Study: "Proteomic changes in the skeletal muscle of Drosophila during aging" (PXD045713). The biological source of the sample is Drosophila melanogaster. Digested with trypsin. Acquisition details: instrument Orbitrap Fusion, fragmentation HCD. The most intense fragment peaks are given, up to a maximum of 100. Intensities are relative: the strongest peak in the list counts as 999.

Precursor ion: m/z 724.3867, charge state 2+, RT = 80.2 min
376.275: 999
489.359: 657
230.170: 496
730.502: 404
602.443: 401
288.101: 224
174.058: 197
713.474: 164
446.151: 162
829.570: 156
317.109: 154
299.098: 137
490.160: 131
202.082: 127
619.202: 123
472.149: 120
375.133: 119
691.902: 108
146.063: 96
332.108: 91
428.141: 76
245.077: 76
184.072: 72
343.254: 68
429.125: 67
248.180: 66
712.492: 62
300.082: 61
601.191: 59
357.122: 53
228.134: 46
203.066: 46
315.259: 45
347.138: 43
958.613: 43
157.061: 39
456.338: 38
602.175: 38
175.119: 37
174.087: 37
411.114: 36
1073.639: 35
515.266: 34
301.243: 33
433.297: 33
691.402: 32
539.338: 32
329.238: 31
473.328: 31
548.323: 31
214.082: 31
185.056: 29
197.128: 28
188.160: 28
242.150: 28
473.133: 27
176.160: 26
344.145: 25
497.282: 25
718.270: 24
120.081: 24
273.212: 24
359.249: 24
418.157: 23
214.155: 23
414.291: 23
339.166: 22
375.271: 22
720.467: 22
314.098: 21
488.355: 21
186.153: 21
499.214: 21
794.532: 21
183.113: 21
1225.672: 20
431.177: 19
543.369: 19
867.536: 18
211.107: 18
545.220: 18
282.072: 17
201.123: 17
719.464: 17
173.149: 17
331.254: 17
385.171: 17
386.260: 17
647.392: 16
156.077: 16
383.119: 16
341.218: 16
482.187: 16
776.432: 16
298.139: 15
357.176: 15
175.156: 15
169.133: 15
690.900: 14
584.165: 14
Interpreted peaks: 376.275 y1 +K(tmt), 489.359 y2 +I, 602.443 y3 +L, 730.502 y4 +Q, 829.570 y5 +V, 958.613 y6 +E, 1073.639 y7 +D, 174.058 b1 +(ac)-M, 288.101 b2 +N, 375.133 b3 +S, 490.160 b4 +D, 619.202 b5 +E, 718.270 b6 +V, 359.249 y1-NH3, 712.492 y4-H2O, 713.474 y4-NH3, 357.122 b3-H2O, 472.149 b4-H2O, 473.133 b4-NH3, 601.191 b5-H2O, 602.175 b5-NH3, 146.063 a1, 347.138 a3, 174.087 internal NS-CO, 184.072 internal NS-H2O, 185.056 internal SD-H2O, 202.082 internal NS, 203.066 internal SD, 214.155 internal QL-CO, 228.134 internal VQ, 242.150 internal QL, 245.077 internal DE, 299.098 internal NSD-H2O, 314.098 internal SDE-H2O, 317.109 internal NSD, 332.108 internal SDE, 339.166 internal EVQ-H2O, 341.218 internal VQL, 344.145 internal DEV, 357.176 internal EVQ, 431.177 internal SDEV, 446.151 internal NSDE, 230.170 whole tag
Candidates:
- (ac)-MNSDEVQLIK(tmt) - firm, 99%
Mods: acetylation on the N-terminus and a TMT 6/10/11-plex tag on K10 | Chemical formula: C59[13C]4H107N14[15N]O21S | Monoisotopic mass: 1446.7591 Da | Error: -0.2 ppm | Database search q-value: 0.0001 | Taxon: Drosophila melanogaster | Observed mass: 1446.759 Da | Residues the ladder does not order: none